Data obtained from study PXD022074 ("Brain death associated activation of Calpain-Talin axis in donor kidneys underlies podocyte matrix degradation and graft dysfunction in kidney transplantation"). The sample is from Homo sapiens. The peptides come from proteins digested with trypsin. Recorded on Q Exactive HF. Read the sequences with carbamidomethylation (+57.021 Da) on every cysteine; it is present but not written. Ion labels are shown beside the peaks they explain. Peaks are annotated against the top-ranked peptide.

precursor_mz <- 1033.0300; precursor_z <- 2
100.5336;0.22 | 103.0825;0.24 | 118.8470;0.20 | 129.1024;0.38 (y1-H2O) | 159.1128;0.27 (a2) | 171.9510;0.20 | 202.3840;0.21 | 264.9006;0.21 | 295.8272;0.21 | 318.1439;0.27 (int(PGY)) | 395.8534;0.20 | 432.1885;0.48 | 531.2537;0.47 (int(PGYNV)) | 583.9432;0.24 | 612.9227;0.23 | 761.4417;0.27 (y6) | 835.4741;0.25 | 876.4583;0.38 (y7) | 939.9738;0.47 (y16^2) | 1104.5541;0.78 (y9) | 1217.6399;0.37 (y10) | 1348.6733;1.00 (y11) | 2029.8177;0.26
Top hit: SVPGYNVMILDDNMQKLK (90%)
Modifications: none; Formula: C90H149N23O28S2; Theoretical neutral mass: 2064.0384 Da; Explained intensity: 60%; Bond coverage: 6 of 17; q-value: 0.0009; Organism: Homo sapiens; Observed mass: 2064.045 Da; Stretches of unproven order: S1-V2, P3-V7, L10-D11, N13-K18